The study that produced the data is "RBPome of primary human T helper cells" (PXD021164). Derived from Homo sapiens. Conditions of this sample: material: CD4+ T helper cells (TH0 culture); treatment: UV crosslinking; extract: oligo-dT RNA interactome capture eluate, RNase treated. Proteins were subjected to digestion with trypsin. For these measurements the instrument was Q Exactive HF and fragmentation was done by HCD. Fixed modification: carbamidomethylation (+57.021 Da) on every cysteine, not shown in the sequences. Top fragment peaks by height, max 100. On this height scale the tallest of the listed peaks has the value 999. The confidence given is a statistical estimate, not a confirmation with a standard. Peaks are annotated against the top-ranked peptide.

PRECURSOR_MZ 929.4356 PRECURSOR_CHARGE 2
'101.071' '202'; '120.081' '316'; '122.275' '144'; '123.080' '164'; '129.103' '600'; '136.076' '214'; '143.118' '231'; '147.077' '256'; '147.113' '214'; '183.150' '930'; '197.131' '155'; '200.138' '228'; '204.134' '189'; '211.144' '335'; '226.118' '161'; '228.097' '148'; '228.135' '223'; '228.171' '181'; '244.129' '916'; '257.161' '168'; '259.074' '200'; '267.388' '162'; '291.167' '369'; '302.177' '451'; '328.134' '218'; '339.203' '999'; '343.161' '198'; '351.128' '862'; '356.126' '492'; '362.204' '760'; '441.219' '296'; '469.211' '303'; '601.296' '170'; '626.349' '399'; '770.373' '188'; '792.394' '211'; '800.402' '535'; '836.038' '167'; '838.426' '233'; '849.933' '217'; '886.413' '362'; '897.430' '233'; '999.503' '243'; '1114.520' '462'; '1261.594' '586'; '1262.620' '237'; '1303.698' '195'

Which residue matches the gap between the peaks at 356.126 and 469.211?
Subtraction gives 113.085, which matches the residue mass of leucine or isoleucine (L/I) (113.084).

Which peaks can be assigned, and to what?
101.07 immonium Q | 120.08 immonium F | 129.10 y1-H2O | 147.11 y1 | 204.13 y2 | 259.07 b2 | 291.17 y3 | 328.13 a3 | 339.20 internal PLQ | 356.13 b3 | 362.20 y4 | 441.22 a4 | 469.21 b4 | 601.30 internal PLQFD | 800.40 y14++ | 886.41 y8 | 897.43 p-CH4SO++ | 999.50 y9 | 1114.52 y10 | 1261.59 y11

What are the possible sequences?
(pyro)-QM(ox)PLQFDLCNHIASGK
Est. probability: 0.99

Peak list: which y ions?
y1, y2, y3, y4, y8, y9, y10, y11 and y14.

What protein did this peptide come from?
Zinc finger CCCH domain-containing protein 7A (ZC3H7A, Q8IWR0), residues 767 to 782.

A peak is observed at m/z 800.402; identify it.
m/z 800.402: y14++, the last 14 residues (PLQFDLCNHIASGK), charge 2+.